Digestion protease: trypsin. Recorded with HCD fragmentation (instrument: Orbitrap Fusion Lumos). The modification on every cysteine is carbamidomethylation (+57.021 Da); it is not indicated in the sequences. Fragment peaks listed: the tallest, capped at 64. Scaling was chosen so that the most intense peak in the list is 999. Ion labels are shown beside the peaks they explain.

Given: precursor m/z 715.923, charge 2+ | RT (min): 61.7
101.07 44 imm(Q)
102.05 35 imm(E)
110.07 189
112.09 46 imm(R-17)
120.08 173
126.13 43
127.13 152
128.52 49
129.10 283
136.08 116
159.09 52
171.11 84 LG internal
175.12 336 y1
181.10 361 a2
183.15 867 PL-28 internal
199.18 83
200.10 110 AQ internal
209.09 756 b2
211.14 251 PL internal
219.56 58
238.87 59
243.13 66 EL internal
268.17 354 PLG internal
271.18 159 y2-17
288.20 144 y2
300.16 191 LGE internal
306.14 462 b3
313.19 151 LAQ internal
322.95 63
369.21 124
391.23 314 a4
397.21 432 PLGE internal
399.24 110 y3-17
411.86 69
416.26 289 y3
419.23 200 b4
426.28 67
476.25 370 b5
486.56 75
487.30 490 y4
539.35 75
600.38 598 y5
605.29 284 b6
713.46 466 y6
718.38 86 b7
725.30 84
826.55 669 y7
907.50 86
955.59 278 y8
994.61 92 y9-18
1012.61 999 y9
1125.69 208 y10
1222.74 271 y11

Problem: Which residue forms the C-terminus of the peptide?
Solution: Arginine, symbol R.

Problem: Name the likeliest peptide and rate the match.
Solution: {"(-17.03)-QPPLGELLLAQLR": "99%"}

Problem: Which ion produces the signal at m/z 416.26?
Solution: m/z 416.26, ion y3, the last 3 residues (QLR), charge 1+.

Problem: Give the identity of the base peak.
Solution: For m/z 1012.61, the assignment is y9: the last 9 residues (GELLLAQLR), charge 1+.